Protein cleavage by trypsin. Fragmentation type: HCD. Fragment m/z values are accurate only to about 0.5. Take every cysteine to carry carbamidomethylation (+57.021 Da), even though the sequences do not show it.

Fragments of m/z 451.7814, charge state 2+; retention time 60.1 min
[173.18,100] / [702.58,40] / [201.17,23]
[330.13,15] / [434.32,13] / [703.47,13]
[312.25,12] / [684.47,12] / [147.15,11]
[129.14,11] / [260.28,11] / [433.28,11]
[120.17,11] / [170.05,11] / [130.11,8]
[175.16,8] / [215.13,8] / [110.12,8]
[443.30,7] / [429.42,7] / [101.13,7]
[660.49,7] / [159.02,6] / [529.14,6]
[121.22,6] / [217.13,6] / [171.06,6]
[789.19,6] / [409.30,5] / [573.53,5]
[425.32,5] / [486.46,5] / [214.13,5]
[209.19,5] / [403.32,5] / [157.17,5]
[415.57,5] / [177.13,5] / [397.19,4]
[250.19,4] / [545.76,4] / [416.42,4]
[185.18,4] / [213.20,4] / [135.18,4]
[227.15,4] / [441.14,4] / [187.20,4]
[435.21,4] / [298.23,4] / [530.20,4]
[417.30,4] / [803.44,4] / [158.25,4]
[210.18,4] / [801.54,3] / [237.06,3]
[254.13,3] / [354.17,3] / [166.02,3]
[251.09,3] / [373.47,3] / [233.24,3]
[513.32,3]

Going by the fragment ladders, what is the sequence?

Since the precursor at m/z 451.7814 has charge 2+, its neutral mass is 901.548 Da.

y ions read from the C-terminal end; the starting point is water plus a proton (19.018):
y1 147.15: +128.13 = K/Q
y2 260.28: +113.13 = L/I
y3 373.47: +113.19 = L/I
y4 486.46: +112.99 = L/I
y5 573.53: +87.07 = S
y6 702.58: +129.05 = E
y7 801.54: +98.96 = V
Gap from the last y ion to MH+: 101.02 = T

Take a proton (1.007) as the start and read the b series from the N-terminus:
b2 201.17: +200.16 = a gap, perhaps A + E, or L/I + S, or T + V
b3 330.13: +128.96 = E

The peptide comes out as TVESILLK, calculated mass 901.548 Da. These steps cannot tell L from I or K from Q.

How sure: 99%
Annotation: 147.15 -> y1 +K, 260.28 -> y2 +L, 373.47 -> y3 +L, 486.46 -> y4 +I, 573.53 -> y5 +S, 702.58 -> y6 +E, 801.54 -> y7 +V, 201.17 -> b2 +TV, 330.13 -> b3 +E, 129.14 -> y1-18, 684.47 -> y6-18, 312.25 -> b3-18, 173.18 -> a2, 703.47 -> y6 13C